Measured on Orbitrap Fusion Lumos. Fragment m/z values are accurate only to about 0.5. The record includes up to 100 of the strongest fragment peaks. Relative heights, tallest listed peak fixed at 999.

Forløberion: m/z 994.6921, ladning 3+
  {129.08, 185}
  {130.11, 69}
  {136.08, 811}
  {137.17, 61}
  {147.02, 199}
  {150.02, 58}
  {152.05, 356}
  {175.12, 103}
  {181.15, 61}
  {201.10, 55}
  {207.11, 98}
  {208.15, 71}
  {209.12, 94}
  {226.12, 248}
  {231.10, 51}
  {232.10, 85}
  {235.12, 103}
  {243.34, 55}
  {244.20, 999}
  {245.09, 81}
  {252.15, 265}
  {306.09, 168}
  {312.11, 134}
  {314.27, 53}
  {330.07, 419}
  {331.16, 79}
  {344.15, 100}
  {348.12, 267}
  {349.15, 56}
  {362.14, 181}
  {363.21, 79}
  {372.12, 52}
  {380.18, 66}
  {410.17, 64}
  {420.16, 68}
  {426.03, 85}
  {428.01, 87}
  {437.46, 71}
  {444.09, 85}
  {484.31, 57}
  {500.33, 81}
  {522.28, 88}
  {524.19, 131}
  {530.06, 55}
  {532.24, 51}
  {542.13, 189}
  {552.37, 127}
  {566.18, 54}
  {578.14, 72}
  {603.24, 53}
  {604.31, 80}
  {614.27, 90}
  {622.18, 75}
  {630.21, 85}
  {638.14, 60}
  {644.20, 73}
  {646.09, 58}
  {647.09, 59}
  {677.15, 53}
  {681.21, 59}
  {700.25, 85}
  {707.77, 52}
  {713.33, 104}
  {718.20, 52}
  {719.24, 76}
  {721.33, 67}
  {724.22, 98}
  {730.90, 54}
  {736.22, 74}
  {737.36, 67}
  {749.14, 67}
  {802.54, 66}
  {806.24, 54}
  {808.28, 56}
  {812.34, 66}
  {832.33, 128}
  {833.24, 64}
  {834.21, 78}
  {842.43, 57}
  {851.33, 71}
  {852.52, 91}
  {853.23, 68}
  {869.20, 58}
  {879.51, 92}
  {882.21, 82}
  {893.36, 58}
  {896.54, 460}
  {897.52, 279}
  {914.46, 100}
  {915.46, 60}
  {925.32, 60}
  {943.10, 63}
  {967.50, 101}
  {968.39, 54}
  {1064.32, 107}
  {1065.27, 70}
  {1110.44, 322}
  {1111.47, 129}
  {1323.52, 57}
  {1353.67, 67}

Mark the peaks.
[(129.08, "y1-H2O"), (136.08, "imm. Y"), (147.02, "y1"), (226.12, "y2-H2O"), (235.12, "b2-NH3"), (244.20, "y2"), (252.15, "b2"), (362.14, "b3-H2O"), (380.18, "b3"), (522.28, "y4"), (552.37, "b5"), (719.24, "b6"), (724.22, "y6"), (736.22, "b7-H3PO4"), (834.21, "b7"), (851.33, "b8-H3PO4"), (1064.32, "b9"), (1065.27, "b9 isotope"), (1323.52, "b12-H3PO4"), (1353.67, "y12")]

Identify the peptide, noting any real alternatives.
HNQGDS[+79.9663]DDDVEEAHPMDGNDSDYDPK, probability 0.98

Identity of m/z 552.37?
mz=552.37; ion=b5; description=the first 5 residues (HNQGD), charge 1+

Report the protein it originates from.
REST corepressor 3 (Rcor3, Q6PGA0), residues 207 to 232.

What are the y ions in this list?
y1, y2, y4, y6 and y12.

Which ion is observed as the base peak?
The signal at m/z 244.20 corresponds to y2, namely the last 2 residues (PK), charge 1+.